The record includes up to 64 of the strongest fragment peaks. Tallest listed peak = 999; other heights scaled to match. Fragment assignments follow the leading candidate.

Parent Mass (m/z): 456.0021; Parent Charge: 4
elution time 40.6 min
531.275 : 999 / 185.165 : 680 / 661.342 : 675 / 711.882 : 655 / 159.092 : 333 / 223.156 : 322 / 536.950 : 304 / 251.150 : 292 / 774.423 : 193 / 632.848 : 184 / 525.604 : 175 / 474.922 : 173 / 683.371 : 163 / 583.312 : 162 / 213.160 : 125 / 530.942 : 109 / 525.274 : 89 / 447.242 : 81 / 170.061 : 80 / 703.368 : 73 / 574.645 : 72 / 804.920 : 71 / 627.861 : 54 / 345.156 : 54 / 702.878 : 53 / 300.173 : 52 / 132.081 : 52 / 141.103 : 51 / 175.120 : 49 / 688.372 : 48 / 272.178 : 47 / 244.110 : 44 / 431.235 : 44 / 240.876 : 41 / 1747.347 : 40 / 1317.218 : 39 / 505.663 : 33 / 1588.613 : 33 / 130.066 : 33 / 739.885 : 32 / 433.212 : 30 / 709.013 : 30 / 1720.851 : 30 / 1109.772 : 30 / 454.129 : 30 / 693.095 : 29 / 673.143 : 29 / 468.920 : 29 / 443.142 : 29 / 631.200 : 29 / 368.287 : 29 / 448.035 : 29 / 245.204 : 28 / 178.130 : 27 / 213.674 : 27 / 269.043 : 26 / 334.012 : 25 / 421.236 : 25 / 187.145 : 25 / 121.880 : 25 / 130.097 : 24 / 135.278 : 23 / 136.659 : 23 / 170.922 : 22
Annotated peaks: 175.120 = y1 | 688.372 = y7 | 583.312 = y11++ | 632.848 = y12++ | 683.371 = y13++ | 711.882 = y14++ | 474.922 = y14+++ | 804.920 = y15++ | 536.950 = y15+++ | 574.645 = y16+++ | 431.235 = y16++++ | 213.160 = b2 | 702.878 = y14-H2O++ | 703.368 = y14-NH3++ | 185.165 = a2 | 244.110 = int(WG) | 272.178 = int(IW-CO) | 300.173 = int(IW) | 345.156 = int(WGT) | 159.092 = immonium W
Sequence: VIWGTVSRPHGNSGVVR
Match probability: 0.99
Alternatives: -
Modifications: none
Molecular formula: C80H129N27O22
Bond coverage: 8 of 16
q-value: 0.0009
Protein match: Large ribosomal subunit protein eL33A (rpl35b, Q9USX4)
Location: 67-83
Protein's organism: Schizosaccharomyces pombe
Neutral mass: 1819.979 Da

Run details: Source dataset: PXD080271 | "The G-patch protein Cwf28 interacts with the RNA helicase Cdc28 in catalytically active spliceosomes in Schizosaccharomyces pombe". The sample was sourced from Schizosaccharomyces pombe. The study asks which proteins associate with the essential fission yeast G-patch protein Cwf28, to place it within the spliceosome. Native Cwf28-containing complexes were isolated by tandem affinity purification from a TAP-tagged strain and identified by LC-MS/MS. Two biological replicates were each measured in technical duplicate, with no control pulldown. Peptides were generated by digestion with trypsin. Instrument = LTQ Orbitrap Elite; fragmentation = HCD.